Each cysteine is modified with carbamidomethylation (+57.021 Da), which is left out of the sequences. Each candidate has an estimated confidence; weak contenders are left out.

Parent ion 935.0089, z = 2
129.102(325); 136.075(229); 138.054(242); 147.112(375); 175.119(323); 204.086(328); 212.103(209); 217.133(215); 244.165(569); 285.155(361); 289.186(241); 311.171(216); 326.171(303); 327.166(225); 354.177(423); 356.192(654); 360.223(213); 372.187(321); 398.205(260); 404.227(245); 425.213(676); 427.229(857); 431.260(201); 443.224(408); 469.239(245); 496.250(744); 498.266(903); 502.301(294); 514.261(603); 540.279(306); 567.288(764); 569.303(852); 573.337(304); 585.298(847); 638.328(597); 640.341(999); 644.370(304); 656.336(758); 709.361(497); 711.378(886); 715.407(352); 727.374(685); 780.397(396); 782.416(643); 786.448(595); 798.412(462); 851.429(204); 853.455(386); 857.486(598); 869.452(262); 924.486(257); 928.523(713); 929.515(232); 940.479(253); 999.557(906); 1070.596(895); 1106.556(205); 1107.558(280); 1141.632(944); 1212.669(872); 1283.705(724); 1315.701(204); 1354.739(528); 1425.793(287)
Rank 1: [+42.0106]-TGGVSAAAAAAAAAAAAARQAK, 0.90
Molecular formula: C77H133N27O27 | Monoisotopic mass: 1867.9864 Da | Matched intensity: 29% | Bond coverage: 13 of 21 | Order taken from the database: T1-A6, R19-A21
Fragment annotation: 129.102 is y1-H2O | 147.112 is y1 | 285.155 is AAAA internal | 502.301 is y4 | 573.337 is y5 | 715.407 is y7 | 786.448 is y8 | 857.486 is y9 | 928.523 is y10 | 999.557 is y11 | 1070.596 is y12 | 1141.632 is y13 | 1212.669 is y14 | 1283.705 is y15 | 1354.739 is y16

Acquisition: The sample was prepared from Homo sapiens. Conditions of this sample: material: colon mucosal biopsy (sigmoid colon); clinical group: healthy; treatment: formalin-fixed paraffin-embedded; time: 0 min before stabilization; method: label-free nanoLC-MS/MS, Q Exactive Plus, positive HCD. Fragmented using HCD.